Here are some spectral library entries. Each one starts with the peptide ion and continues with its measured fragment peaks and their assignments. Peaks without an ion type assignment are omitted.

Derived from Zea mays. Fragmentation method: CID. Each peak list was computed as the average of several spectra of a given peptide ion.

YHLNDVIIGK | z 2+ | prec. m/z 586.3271
251.143 8 int HL
273.130 16 a_2
301.125 46 b_2
329.141 8 int NDV
343.153 15 int LND
414.208 27 b_3
430.296 17 y_4
480.213 11 int HLND
504.787 71 y_9(2+)
528.252 11 b_4
577.810 13 precursor-17(2+)
625.268 6 b_5-18
643.274 32 b_5
644.387 11 y_6
714.344 19 a_6
724.334 8 b_6-18
742.341 71 b_6
758.431 43 y_7
827.431 7 a_7
855.425 68 b_7
871.511 100 y_8
968.503 30 b_8
Estimated confidence: 99%

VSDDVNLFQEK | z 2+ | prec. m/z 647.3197
318.086 18 int SDD
404.208 28 y_3
417.153 37 b_4
551.274 61 y_4
630.263 9 b_6
638.800 9 precursor-17(2+)
664.356 38 y_5
743.351 13 b_7
778.398 100 y_6
877.466 37 y_7
992.494 37 y_8
1107.519 62 y_9
1194.549 59 y_10
Estimated confidence: 99%

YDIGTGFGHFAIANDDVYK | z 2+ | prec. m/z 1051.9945
310.168 63 y_2
409.231 31 y_3
524.262 71 y_4
550.247 14 b_5
732.843 17 b_14(2+)
753.329 39 y_6
754.336 66 b_7
824.372 76 y_7
827.879 10 y_15(2+)
828.391 14 y_15(2+) M+1
828.890 20 y_15(2+) M+2
897.399 15 b_17(2+)
912.937 70 y_17(2+)
913.443 100 y_17(2+) M+1
937.462 20 y_8
948.409 63 b_9
1008.491 34 y_9
1009.489 41 y_9 M+1
1043.473 81 precursor-17(2+)
1166.493 26 b_11
1279.606 14 b_12
Estimated confidence: 99%

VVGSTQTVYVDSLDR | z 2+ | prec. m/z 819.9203
490.254 31 y_4
572.295 20 b_6
605.280 40 y_5
655.330 18 b_7-18
673.341 24 b_7
704.348 38 y_6
720.841 16 y_13(2+)
754.401 19 b_8-18
770.374 19 y_14(2+)
772.409 26 b_8
810.900 22 precursor-18(2+)
867.411 100 y_7
935.471 10 b_9
966.479 46 y_8
1067.527 48 y_9
1195.577 22 y_10
1296.630 18 y_11
1440.682 24 y_13
Estimated confidence: 99%

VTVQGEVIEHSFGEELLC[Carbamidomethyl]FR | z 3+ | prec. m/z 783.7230
282.176 20 b_3-18
428.243 21 b_4
482.210 16 y_3
595.292 25 y_4
697.821 12 y_11(2+)
708.375 20 y_5
717.006 33 y_18(3+)
762.339 12 y_12(2+)
777.707 22 precursor-18(3+)
818.881 18 y_13(2+)
837.418 15 y_6
868.416 20 y_14(2+)
932.932 15 y_15(2+)
961.446 100 y_16(2+)
1016.965 27 y_17-17(2+)
1023.480 18 y_8
1025.476 71 y_17(2+)
1075.008 48 y_18(2+)
1125.532 19 y_19(2+)
Estimated confidence: 99%